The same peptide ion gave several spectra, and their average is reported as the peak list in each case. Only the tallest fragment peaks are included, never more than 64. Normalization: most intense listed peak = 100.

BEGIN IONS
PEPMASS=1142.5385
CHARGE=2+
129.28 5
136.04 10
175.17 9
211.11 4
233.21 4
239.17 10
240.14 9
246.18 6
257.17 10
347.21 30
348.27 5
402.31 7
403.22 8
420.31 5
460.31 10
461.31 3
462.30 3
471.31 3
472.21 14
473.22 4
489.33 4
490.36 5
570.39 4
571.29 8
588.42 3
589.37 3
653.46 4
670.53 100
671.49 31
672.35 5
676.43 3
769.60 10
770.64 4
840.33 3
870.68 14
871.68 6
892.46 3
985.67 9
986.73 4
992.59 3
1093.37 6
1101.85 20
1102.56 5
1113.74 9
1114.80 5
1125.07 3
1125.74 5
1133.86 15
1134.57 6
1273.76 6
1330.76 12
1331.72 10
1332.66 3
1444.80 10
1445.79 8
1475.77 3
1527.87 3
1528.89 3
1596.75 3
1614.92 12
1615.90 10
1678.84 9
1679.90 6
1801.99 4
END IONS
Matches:
- QQYSVSM(ox)NGC(cam)QDTVPLITAR	99%
Molecular formula: C94H154N28O34S2; Theoretical neutral mass: 2283.0624 Da; Share of listed intensity explained: 75%; Cleavages seen: 15 of 19; Residues the ladder does not order: S4-V5, S6-M7, P15-L16
Fragment assignments: y1 = 175.17 | y2 = 246.18 | y3 = 347.21 | y4 = 460.31 | y6 = 670.53 | y7 = 769.60 | y8 = 870.68 | y9 = 985.67 | y10 = 1113.74 | y11 = 1273.76 | y12 = 1330.76 | y13 = 1444.80 | y15 = 1678.84 | b2 = 257.17 | b3 = 420.31 | b14 = 1614.92 | y6-NH3 = 653.46 | b2-H2O = 239.17 | b3-H2O = 402.31 | b3-NH3 = 403.22 | b4-H2O = 489.33 | b4-NH3 = 490.36 | b5-H2O = 588.42 | b6-NH3 = 676.43 | b14-H2O = 1596.75 | p-H2O²⁺ = 1133.86 | imm Y = 136.04 | y4 13C = 461.31 | y6 13C = 671.49 | y7 13C = 770.64 | y8 13C = 871.68 | y9 13C = 986.73 | y10 13C = 1114.80 | y12 13C = 1331.72 | y13 13C = 1445.79 | b14 13C = 1615.90 | y15 13C = 1679.90

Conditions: Source species: Zea mays. Fragmented using HCD. Fragments were measured at unit resolution, so match them within 0.5 m/z.